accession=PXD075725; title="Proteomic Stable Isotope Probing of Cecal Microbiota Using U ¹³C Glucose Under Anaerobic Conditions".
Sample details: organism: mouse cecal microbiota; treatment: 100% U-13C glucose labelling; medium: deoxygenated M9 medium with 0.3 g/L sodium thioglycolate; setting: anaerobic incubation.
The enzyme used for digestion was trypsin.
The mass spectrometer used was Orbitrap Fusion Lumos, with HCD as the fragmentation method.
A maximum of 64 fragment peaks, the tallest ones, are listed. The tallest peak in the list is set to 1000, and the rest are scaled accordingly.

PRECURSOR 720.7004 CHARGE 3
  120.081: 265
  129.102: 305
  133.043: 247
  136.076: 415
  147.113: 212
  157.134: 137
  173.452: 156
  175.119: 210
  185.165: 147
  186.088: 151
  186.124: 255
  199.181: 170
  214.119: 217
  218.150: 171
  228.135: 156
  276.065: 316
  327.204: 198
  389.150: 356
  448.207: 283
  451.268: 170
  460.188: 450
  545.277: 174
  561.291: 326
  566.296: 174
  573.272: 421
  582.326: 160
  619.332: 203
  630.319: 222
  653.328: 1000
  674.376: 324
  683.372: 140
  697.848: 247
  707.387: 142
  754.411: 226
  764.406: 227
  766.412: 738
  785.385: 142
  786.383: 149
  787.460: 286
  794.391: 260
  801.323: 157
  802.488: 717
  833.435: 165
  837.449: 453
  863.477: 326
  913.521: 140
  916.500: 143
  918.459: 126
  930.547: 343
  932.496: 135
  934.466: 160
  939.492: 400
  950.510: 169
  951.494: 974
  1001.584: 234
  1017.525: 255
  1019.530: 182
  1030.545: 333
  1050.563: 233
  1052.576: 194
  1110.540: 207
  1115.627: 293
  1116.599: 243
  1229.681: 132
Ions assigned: 133.043 (immonium C(cam)); 136.076 (immonium Y); 175.119 (y1); 214.119 (internal-GVG); 228.135 (internal-GGL); 451.268 (y3); 566.296 (y4); 653.328 (y5); 697.848 (b15^2); 707.387 (b8); 764.406 (b9); 766.412 (y6); 837.449 (y7); 863.477 (b10); 932.496 (b11-H2O); 934.466 (y8-NH3); 950.510 (b11); 951.494 (y8); 1050.563 (y9); 1110.540 (b12)
Rank 1: VSGGLHGVGVSC(+57.02)VNALSDYLR
Match probability: 99%
Lower-ranked matches: nothing close
PTMs: carbamidomethylation on C12 | Calculated monoisotopic mass: 2159.0793 Da | Mass error: +0.0 ppm | Explained intensity: 38% | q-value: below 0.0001 | Precursor neutral mass: 2159.079 Da | Residues whose order the peaks leave open: V1-V8, Y19-L20